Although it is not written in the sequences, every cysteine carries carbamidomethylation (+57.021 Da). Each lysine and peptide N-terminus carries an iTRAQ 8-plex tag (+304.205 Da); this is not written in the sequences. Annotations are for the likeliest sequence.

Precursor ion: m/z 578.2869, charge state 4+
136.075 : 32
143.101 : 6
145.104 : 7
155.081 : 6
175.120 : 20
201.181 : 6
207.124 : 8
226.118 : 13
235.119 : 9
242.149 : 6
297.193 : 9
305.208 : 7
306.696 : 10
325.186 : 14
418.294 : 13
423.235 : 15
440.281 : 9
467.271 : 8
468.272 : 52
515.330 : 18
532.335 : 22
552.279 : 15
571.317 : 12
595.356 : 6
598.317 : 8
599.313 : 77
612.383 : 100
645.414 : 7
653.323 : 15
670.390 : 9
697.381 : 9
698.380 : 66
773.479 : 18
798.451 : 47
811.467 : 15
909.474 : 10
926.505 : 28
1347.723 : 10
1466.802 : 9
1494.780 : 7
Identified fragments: 136.08 imm(Y), 532.34 b2+, 175.12 y1+, 773.48 b4+, 653.32 y5+, 423.24 y3+, 552.28 y4+, 418.29 b1+, 1347.72 b10+, 1466.80 a11+, 645.41 b3+, 305.21 tag ion, 1494.78 b11+
Candidates:
#1 LNLQPHPEGGFYTETFR [99%]
Elemental formula: C99[13C]7H156N27[15N]O30
Calculated mass: 2309.1747 Da
Mass error: -24.3 ppm
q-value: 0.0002
Source protein: DUF985 domain-containing protein (Ahy_B04g068900, A0A444ZB05)
Location: 12-28
Species: Arachis hypogaea
Residues whose order the peaks leave open: P5-G10, T15-F16

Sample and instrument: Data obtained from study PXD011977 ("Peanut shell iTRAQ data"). Sampled organism(s): Arachis hypogaea. Conditions of this sample: run type: fraction series; material: shell; extract: high-pH reversed-phase peptide fraction; itraq channels: mixed treatment conditions. enzyme=trypsin. Spectra from TripleTOF 5600.